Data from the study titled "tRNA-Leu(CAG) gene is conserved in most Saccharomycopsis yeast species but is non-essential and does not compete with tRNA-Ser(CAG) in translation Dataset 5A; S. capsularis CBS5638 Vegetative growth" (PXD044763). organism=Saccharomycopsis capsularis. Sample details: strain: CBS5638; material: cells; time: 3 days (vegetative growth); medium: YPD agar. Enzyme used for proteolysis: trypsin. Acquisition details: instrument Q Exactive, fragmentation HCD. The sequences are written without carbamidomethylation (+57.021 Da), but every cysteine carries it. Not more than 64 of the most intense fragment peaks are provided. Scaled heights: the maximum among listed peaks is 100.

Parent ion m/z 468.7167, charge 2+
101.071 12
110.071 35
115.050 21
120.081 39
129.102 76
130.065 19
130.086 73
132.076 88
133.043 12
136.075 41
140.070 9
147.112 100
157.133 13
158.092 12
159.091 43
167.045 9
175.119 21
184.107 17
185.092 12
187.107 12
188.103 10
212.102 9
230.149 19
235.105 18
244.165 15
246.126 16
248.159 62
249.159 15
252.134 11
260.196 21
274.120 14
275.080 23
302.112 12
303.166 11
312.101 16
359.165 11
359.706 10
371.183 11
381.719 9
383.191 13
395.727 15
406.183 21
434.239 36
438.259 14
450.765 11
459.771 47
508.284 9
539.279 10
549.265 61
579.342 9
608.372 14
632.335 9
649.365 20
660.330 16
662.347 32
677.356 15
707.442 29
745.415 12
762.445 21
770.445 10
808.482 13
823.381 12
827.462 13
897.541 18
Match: NCIDWTK
Confidence: 98%
Formula: C40H61N11O13S; Theoretical neutral mass: 935.4171 Da; Mass error: +1.9 ppm; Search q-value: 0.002; Measured neutral mass: 935.419 Da; Order not fixed by the main ion series: N1-C2
Interpreted peaks: 129.102 (y1-H2O); 130.086 (y1-NH3); 133.043 (imm(C(cam))); 147.112 (y1); 159.091 (imm(W)); 230.149 (y2-H2O); 248.159 (y2); 275.080 (b2); 434.239 (y3); 549.265 (y4); 662.347 (y5)